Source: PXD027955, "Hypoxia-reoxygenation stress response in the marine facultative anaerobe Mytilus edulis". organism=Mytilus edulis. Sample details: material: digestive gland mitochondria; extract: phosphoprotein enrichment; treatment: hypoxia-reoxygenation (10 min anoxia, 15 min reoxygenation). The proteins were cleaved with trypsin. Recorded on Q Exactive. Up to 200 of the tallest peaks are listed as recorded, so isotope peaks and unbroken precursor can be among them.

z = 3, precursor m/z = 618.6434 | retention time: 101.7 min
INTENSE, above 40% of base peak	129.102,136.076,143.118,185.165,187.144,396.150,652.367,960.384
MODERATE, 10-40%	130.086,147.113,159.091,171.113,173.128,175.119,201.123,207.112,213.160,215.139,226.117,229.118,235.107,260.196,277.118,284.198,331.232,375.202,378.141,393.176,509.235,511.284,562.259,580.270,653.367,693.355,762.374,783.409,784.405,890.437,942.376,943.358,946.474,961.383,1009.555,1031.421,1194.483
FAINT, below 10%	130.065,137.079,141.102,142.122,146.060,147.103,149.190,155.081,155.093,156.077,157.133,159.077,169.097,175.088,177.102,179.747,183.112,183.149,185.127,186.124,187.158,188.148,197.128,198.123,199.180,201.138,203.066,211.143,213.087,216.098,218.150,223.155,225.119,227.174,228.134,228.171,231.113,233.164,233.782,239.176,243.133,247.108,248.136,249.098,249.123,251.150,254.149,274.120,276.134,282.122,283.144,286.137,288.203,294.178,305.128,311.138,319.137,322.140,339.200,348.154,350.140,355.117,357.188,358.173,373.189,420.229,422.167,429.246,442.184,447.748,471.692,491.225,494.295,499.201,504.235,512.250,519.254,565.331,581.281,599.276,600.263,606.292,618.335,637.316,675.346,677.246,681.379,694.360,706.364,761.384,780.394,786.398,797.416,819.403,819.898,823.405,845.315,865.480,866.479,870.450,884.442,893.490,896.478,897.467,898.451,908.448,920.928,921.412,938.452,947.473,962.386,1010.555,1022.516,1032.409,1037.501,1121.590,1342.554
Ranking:
* EEHIALSQYMSAYALK (prob. 0.99)
Modified residues: none | Calculated mass: 1852.9029 Da | Precursor error: +2.9 ppm | Intensity explained: 35% | Bond coverage: 13 of 15 | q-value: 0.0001 | Protein: CYP20A (MEDL_27626, A0A8S3RXN7) | Species: Mytilus edulis | Residues whose order the peaks leave open: E1-H3
Peak assignments: y1-H2O (129.102); y1-NH3 (130.086); imm. Y (136.076); imm. Y iso1 (137.079); y1 (147.113); y2 (260.196); internal-SAY (322.140); y3 (331.232); b3-H2O (378.141); internal-SAYA (393.176); b3 (396.150); b4-H2O (491.225); y4 (494.295); b4 (509.235); b5-H2O (562.259); y5 (565.331); b5 (580.270); y10^2+ (581.281); y6 (652.367); y6 iso1 (653.367); b6-H2O (675.346); b6 (693.355); b6 iso1 (694.360); b7-H2O (762.374); b7 (780.394); y7 (783.409); b8-H2O (890.437); b8 (908.448); y8 (946.474); y8 iso1 (947.473)